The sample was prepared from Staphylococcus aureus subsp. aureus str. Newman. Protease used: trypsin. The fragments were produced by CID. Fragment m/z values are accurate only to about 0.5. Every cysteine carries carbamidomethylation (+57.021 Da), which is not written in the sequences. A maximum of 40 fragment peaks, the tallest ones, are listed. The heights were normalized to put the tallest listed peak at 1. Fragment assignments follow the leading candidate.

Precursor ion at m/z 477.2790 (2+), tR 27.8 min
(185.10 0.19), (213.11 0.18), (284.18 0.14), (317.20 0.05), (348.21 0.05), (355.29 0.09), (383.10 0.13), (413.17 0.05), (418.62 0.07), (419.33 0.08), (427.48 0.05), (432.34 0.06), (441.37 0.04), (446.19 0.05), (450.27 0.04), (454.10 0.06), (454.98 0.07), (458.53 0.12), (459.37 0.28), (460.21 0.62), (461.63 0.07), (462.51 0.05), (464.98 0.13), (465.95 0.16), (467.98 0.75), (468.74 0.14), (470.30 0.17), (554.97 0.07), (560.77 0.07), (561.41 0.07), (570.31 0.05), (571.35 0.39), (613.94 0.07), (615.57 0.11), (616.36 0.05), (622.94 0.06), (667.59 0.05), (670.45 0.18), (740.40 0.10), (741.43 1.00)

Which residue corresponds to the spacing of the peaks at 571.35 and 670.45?
A difference of 99.10 is observed; it matches valine (V), residue mass 99.07.

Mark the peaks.
ion	m/z
y4	413.17
y5	470.30
y6	571.35
y7	670.45
y8	741.43
b2	213.11
b3	284.18
a2	185.10
a4	355.29
prec-H2O²⁺	467.98

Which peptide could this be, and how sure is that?
VIAVTGSNGK[+8.0142] [secure, 99%]

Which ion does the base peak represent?
m/z: 741.43 | Ion: y8 | Description: the last 8 residues (AVTGSNGK), charge 1+

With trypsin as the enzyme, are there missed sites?
Missed sites: 0.

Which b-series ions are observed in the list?
b2 and b3.

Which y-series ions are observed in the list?
y4, y5, y6, y7 and y8.